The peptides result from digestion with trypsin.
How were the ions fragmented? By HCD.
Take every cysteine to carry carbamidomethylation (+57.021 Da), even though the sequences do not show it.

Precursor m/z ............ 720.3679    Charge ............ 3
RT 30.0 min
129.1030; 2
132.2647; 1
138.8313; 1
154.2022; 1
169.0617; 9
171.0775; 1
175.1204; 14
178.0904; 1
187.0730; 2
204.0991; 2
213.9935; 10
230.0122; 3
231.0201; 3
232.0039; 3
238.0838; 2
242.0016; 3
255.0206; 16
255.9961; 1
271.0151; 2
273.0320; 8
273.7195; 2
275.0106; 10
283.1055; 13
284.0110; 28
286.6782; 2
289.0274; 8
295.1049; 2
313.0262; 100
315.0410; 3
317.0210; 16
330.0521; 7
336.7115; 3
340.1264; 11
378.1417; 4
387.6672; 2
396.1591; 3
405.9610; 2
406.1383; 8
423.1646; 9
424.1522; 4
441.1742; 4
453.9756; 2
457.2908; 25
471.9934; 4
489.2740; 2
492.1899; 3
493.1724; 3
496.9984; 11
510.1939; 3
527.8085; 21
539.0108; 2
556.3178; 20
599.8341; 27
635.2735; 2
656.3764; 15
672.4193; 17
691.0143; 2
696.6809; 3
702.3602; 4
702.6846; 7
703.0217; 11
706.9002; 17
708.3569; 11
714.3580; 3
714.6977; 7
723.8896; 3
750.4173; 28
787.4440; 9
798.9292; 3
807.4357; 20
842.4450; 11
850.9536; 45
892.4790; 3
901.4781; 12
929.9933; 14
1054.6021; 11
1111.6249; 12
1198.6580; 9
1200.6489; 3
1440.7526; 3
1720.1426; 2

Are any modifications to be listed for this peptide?
No modification to report.

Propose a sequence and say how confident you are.
EGNGTSNSTLSGPGLDSKPGKR
Certainty: confident, 99%

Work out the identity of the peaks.
169.0617 [b2-H2O], 175.1204 [y1], 187.0730 [b2], 283.1055 [b3-H2O], 336.7115 [y6²⁺], 340.1264 [b4-H2O], 441.1742 [b5-H2O], 457.2908 [y4], 527.8085 [y10²⁺], 556.3178 [y11²⁺], 599.8341 [y12²⁺], 656.3764 [y13²⁺], 672.4193 [y6], 706.9002 [y14²⁺], 714.3580 [precursor-H2O³⁺], 714.6977 [precursor-NH3³⁺], 750.4173 [y15²⁺], 787.4440 [y7], 798.9292 [y16-NH3²⁺], 807.4357 [y16²⁺], 842.4450 [y17-NH3²⁺], 850.9536 [y17²⁺], 892.4790 [y18-H2O²⁺], 901.4781 [y18²⁺], 929.9933 [y19²⁺], 1054.6021 [y10], 1111.6249 [y11], 1198.6580 [y12]

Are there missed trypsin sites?
The number of missed sites is 1: after K21.

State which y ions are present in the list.
y1, y4, y6, y7, y10, y11, y12, y13, y14, y15, y16, y17, y18 and y19.